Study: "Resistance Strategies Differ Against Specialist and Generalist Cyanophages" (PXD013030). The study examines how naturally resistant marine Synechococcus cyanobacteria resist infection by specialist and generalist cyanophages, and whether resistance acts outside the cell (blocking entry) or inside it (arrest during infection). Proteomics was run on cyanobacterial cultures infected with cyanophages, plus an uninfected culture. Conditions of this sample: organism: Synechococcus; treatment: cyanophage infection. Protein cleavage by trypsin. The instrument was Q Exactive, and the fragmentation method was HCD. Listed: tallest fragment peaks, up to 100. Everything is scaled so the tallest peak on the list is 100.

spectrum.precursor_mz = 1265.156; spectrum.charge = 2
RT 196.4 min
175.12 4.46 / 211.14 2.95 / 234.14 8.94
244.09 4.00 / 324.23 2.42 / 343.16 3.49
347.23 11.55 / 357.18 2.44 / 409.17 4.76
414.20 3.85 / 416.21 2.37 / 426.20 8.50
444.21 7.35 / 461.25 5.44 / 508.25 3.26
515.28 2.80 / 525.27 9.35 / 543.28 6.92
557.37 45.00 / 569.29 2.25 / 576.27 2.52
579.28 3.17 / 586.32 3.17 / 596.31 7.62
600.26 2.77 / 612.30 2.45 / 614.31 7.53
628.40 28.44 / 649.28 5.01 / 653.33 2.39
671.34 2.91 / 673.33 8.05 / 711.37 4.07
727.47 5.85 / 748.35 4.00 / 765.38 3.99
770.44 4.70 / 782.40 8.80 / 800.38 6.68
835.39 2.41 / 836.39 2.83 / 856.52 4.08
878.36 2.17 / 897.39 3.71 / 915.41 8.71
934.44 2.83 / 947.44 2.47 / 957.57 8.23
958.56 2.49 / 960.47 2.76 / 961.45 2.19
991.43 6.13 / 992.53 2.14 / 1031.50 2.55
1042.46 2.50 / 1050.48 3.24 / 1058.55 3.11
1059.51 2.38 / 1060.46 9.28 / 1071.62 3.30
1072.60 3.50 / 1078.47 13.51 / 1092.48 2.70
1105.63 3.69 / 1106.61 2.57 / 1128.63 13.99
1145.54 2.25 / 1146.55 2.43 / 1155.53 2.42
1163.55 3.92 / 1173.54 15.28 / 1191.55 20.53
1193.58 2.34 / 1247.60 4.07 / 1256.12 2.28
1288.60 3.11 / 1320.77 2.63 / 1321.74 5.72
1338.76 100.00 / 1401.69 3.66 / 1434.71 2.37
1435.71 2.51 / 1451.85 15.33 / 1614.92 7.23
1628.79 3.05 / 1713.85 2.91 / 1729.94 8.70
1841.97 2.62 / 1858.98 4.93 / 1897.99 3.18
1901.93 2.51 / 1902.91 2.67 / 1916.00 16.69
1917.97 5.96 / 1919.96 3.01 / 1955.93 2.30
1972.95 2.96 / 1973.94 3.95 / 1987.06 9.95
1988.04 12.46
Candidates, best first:
1. SLGGEVAGEDYLPLGNTEVAPIISK, firm, 99%
Calculated mass: 2528.3010 Da; Share of listed intensity explained: 72%; Bonds covered: 18 of 24; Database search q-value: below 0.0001; Neutral mass: 2528.297 Da; Residues whose order the peaks leave open: S1-E5, P21-I22, S24-K25
Peaks accounted for:
- y(2), 234.14
- y(3), 347.23
- y(5), 557.37
- y(6), 628.40
- y(7), 727.47
- y(8), 856.52
- y(9), 957.57
- y(10), 1071.62
- y(11), 1128.63
- y(13), 1338.76
- y(14), 1451.85
- y(15), 1614.92
- y(16), 1729.94
- y(17), 1858.98
- y(18), 1916.00
- b(5), 444.21
- b(6), 543.28
- b(7), 614.31
- b(8), 671.34
- b(9), 800.38
- b(10), 915.41
- b(11), 1078.47
- b(12), 1191.55
- b(13), 1288.60
- b(14), 1401.69
- b(19), 1901.93
- b(20), 1972.95
- y(13)-NH3, 1321.74
- y(17)-NH3, 1841.97
- y(18)-H2O, 1897.99
- b(5)-H2O, 426.20
- b(6)-H2O, 525.27
- b(7)-H2O, 596.31
- b(8)-H2O, 653.33
- b(10)-H2O, 897.39
- b(11)-H2O, 1060.46
- b(12)-H2O, 1173.54
- b(20)-NH3, 1955.93
- a(5), 416.21
- a(6), 515.28
- a(7), 586.32
- a(11), 1050.48
- a(12), 1163.55
- internal LP, 211.14
- internal GGE, 244.09
- internal LPL, 324.23
- internal GGEV, 343.16
- internal LGGE, 357.18
- internal PLGNTE, 612.30
- b(20) iso1, 1973.94